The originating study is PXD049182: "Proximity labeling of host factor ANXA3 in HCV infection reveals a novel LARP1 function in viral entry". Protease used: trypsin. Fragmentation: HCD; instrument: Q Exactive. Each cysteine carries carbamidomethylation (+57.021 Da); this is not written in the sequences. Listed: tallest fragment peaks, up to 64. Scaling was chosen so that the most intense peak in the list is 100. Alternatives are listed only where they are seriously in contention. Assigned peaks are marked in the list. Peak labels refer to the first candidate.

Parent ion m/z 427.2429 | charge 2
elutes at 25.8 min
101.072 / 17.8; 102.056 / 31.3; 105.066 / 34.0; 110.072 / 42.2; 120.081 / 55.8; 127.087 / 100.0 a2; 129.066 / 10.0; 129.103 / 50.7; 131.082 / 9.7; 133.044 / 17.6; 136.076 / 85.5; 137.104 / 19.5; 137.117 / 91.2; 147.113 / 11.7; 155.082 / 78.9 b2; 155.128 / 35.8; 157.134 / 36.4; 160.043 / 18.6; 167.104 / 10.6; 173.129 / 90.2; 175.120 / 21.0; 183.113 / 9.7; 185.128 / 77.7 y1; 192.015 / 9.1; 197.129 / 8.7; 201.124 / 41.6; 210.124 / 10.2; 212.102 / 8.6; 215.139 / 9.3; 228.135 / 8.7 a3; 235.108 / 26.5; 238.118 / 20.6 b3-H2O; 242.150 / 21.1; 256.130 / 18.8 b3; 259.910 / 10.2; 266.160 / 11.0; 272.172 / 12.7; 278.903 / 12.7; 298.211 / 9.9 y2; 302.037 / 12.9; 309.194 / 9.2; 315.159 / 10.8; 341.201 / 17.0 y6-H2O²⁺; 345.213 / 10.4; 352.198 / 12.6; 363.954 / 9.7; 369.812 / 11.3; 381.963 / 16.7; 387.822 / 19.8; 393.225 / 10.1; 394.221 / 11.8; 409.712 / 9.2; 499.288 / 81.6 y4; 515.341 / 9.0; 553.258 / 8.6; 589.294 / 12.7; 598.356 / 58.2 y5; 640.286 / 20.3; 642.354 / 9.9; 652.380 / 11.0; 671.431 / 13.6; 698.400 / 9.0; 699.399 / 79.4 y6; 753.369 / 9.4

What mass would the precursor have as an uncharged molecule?
By the relation M = (m/z − 1.00728) × 2, M is 852.471 Da.

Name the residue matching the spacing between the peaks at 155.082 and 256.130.
The peaks are 101.048 apart, matching threonine (T) with residue mass 101.048.

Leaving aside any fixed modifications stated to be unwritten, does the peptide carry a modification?
Affirmative: a heavy SILAC label on R8.

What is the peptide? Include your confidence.
GPTVSNIR(+10)
ID confidence: 0.99

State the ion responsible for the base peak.
m/z 127.087: a2, the first 2 residues (GP), charge 1+, minus CO.

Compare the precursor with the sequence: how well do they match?
theoretical_mz=427.2419; error=+2.3 ppm.

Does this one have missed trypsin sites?
It has none.